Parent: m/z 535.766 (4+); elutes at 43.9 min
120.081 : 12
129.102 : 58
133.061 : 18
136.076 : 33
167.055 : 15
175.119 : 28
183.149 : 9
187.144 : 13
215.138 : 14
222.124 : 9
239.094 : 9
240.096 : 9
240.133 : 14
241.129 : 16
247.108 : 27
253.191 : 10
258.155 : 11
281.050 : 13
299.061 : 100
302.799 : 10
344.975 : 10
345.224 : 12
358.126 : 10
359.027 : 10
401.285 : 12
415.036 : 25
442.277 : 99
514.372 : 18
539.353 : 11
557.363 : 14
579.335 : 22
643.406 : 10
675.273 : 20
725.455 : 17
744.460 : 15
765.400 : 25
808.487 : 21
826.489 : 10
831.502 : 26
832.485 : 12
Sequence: QYEDRIAEQEIGEHPLGR
Match confidence: 90%
Mods: none; Share of listed intensity explained: 29%
Annotated peaks: {"442.277": "y4", "136.076": "Imm-Y", "175.119": "y1", "765.400": "y7", "579.335": "y5", "675.273": "b5-NH3", "345.224": "y3"}

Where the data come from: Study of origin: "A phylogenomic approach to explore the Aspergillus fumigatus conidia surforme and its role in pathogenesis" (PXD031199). Experimental condition: material: conidial surface peptides (trypsin shaving); medium: potato dextrose agar. Enzymatic digestion was performed using trypsin. Mass spectrometer used: Q Exactive HF.